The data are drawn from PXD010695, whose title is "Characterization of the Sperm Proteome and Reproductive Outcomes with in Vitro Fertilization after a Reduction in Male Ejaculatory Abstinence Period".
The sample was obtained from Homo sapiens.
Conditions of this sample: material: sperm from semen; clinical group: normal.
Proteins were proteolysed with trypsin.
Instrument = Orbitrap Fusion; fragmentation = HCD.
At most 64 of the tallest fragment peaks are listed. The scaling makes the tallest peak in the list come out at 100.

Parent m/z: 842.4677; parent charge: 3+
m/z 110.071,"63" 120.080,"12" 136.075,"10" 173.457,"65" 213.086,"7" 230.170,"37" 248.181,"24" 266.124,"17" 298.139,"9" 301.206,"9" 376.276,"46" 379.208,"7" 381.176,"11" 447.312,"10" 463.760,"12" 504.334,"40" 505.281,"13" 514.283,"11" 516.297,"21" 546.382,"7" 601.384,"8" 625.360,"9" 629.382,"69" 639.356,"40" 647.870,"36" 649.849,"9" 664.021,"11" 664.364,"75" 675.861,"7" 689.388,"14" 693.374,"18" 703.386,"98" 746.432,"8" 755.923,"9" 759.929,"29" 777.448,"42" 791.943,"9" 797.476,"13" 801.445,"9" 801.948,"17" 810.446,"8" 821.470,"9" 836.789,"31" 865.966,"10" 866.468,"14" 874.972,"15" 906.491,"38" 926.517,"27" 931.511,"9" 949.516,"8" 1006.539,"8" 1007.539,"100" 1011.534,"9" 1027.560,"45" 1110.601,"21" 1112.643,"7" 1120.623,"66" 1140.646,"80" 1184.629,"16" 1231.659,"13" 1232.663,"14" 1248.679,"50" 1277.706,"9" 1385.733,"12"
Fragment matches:
376.276 y1 +K(+229.16)
447.312 y2 +A
504.334 y3 +G
664.364 y4 +C(+57.02)
777.448 y5 +L
906.491 y6 +E
1007.539 y7 +T
1120.623 y8 +I
1248.679 y9 +Q
1385.733 y10 +H
693.374 y10(2+)
301.206 b1 +(+229.16)-A
516.297 b3 +SQ
629.382 b4 +L
797.476 b6 +PA
926.517 b7 +E
1027.560 b8 +T
1140.646 b9 +L
1277.706 b10 +H
639.356 b10(2+)
703.386 b11(2+) +Q
759.929 b12(2+) +I
810.446 b13(2+) +T
874.972 b14(2+) +E
931.511 b15(2+) +L
1011.534 b16(2+) +C(+57.02)
1231.659 y9-17
801.445 b13-18(2+)
865.966 b14-18(2+)
601.384 a4
1112.643 a9
836.789 precursor-17(3+)
266.124 int. HQ
298.139 int. PAE
379.208 int. LHQ
110.071 Imm-H
230.170 intact tag
866.468 b14-18(2+) M+1
1232.663 y9-17 M+1
Best match: (+229.16)-ASQLPAETLHQITELC(+57.02)GAK(+229.16) (99%)
Molecular formula: C104[13C]8H187N27[15N]2O34S
Cleavages seen: 16 of 18
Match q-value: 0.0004
Source protein: RalBP1-associated Eps domain-containing protein 2 (REPS2, Q8NFH8)
Position in protein: 81-99
Organism: Homo sapiens